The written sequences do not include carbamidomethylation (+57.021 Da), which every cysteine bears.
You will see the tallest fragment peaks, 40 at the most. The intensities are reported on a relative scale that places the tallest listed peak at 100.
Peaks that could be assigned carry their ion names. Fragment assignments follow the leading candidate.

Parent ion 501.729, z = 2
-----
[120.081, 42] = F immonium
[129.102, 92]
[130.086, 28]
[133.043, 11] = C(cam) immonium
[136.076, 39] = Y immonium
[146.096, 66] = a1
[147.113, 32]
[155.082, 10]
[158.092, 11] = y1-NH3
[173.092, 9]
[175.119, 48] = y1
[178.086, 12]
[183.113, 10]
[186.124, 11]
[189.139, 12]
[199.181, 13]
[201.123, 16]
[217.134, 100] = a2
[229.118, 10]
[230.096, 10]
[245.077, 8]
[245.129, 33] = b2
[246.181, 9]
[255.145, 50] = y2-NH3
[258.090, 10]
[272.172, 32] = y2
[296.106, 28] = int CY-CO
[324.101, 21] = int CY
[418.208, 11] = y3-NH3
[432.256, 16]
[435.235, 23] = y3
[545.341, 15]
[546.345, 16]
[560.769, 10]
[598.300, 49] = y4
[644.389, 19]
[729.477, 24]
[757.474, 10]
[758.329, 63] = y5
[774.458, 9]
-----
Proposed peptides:
1) (+26.02)-FACYYPR (highly likely, 85%)
2) something else (less likely, 15%)
Mods: an acetaldehyde adduct on the N-terminus; Calculated monoisotopic mass: 1001.4429 Da; Explained intensity: 61%; Bond coverage: 5 of 6; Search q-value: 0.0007

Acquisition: Protease for the digest: trypsin. Which instrument? Q Exactive.